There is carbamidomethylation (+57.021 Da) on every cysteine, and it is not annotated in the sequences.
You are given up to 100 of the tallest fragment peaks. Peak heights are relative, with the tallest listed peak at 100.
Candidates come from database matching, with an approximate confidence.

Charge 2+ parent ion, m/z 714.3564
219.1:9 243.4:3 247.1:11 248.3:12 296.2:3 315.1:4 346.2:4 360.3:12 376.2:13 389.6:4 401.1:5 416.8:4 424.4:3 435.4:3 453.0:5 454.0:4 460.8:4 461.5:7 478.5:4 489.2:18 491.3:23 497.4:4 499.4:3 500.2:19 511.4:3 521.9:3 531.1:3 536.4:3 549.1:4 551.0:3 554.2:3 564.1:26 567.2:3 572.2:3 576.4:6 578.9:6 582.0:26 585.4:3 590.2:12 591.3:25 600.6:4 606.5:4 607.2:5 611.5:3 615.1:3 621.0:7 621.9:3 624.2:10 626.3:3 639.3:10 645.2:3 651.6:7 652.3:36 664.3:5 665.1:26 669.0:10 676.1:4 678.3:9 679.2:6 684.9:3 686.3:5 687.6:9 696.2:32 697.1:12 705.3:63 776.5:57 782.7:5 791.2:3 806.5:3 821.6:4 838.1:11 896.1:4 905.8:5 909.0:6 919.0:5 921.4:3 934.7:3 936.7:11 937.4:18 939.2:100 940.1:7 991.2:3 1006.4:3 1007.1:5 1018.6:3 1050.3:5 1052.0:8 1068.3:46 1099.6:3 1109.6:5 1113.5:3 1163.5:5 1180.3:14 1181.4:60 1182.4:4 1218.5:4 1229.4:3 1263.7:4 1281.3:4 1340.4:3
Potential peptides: {"VFLEYADVDGATK": "99%"}
Calculated monoisotopic mass: 1426.6980 Da; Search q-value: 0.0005; Measured neutral mass: 1426.698 Da
Assigned peaks:
ion	m/z
y9	939.2
y11	1181.4
y8	776.5
y10	1068.3
b5	652.3
y12++	665.1
y11++	591.3
y5	491.3
b4	489.2
b8	937.4
b11	1180.3
y4	376.2
y2	248.3
b3	360.3
y6	590.2
b2	247.1
b7	838.1
a5	624.2
a2	219.1
y9 M+1	940.1
b10	1109.6
y10-H2O	1050.3
y11 M+1	1182.4
y6-H2O	572.2
y9-H2O	921.4

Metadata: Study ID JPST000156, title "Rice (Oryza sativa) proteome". organism=Oryza sativa. Conditions of this sample: material: undifferentiated cultured cells; extract: tryptic digest; fraction: SCX fraction 2. Peptides were produced with trypsin as the protease. The instrument used was LTQ Orbitrap. The fragment scans are low resolution (about ±0.5 m/z).